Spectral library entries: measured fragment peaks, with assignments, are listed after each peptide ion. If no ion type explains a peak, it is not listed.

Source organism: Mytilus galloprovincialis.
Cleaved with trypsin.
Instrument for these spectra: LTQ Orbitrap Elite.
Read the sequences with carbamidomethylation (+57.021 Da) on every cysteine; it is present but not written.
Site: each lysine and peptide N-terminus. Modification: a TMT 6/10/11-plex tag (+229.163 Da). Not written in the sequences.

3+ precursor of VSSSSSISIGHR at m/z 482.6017
#1 110.071 | 0.233 <H immonium>
#2 158.092 | 0.098 <y1-NH3>
#3 167.093 | 0.113 <internal GH-CO>
#4 173.128 | 0.235 <internal SI-CO>
#5 175.119 | 0.461 <y1>
#6 195.088 | 0.209 <internal GH>
#7 201.123 | 0.052 <internal SI>
#8 230.170 | 0.528 <intact tag>
#9 295.151 | 0.133 <y2-NH3>
#10 301.244 | 0.147 <a1>
#11 312.178 | 0.073 <y2>
#12 329.238 | 0.298 <b1>
#13 352.172 | 0.205 <y3-NH3>
#14 369.199 | 0.485 <y3>
#15 398.259 | 0.071 <b2-H2O>
#16 416.271 | 0.244 <b2>
#17 465.257 | 0.051 <y4-NH3>
#18 475.308 | 0.104 <a3>
#19 485.292 | 0.186 <b3-H2O>
#20 503.302 | 0.341 <b3>
#21 551.303 | 0.046 <y5-H2O>
#22 552.287 | 0.125 <y5-NH3>
#23 562.339 | 0.171 <a4>
#24 569.315 | 1.000 <y5>
#25 572.324 | 0.200 <b4-H2O>
#26 590.335 | 0.358 <b4>
#27 649.370 | 0.202 <a5>
#28 659.356 | 0.355 <b5-H2O>
#29 677.367 | 0.486 <b5>
#30 682.398 | 0.158 <y6>
#31 736.403 | 0.323 <a6>
#32 746.388 | 0.296 <b6-H2O>
#33 764.399 | 0.344 <b6>
#34 769.431 | 0.067 <y7>
P(correct): 99%

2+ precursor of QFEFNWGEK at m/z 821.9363
#1 120.080 | 0.049 <F immonium>
#2 230.170 | 1.000 <intact tag>
#3 330.233 | 0.110 <a1>
#4 358.228 | 0.200 <b1>
#5 376.276 | 0.351 <y1>
#6 477.301 | 0.026 <a2>
#7 505.296 | 0.043 <b2>
#8 562.340 | 0.109 <y3>
#9 606.343 | 0.069 <a3>
#10 634.336 | 0.153 <b3>
#11 748.417 | 0.085 <y4>
#12 753.411 | 0.048 <a4>
#13 781.408 | 0.121 <b4>
#14 862.456 | 0.057 <y5>
#15 895.451 | 0.093 <b5>
#16 1138.554 | 0.083 <b7>
P(correct): 99%

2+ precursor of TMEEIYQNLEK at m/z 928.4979
#1 136.075 | 0.087 <Y immonium>
#2 230.170 | 1.000 <intact tag>
#3 303.223 | 0.106 <a1>
#4 331.218 | 0.157 <b1>
#5 376.275 | 0.249 <y1>
#6 390.134 | 0.064 <internal MEE>
#7 406.172 | 0.073 <internal YQN>
#8 421.754 | 0.053 <y5-H2O++>
#9 434.262 | 0.083 <a2>
#10 462.257 | 0.109 <b2>
#11 505.319 | 0.153 <y2>
#12 563.305 | 0.110 <a3>
#13 591.302 | 0.401 <b3>
#14 600.391 | 0.047 <y3-H2O>
#15 692.347 | 0.232 <a4>
#16 720.343 | 0.773 <b4>
#17 732.447 | 0.078 <y4>
#18 805.430 | 0.157 <a5>
#19 833.429 | 0.327 <b5>
#20 860.497 | 0.104 <y5>
#21 968.495 | 0.084 <a6>
#22 996.487 | 0.183 <b6>
#23 1023.567 | 0.083 <y6>
P(correct): 99%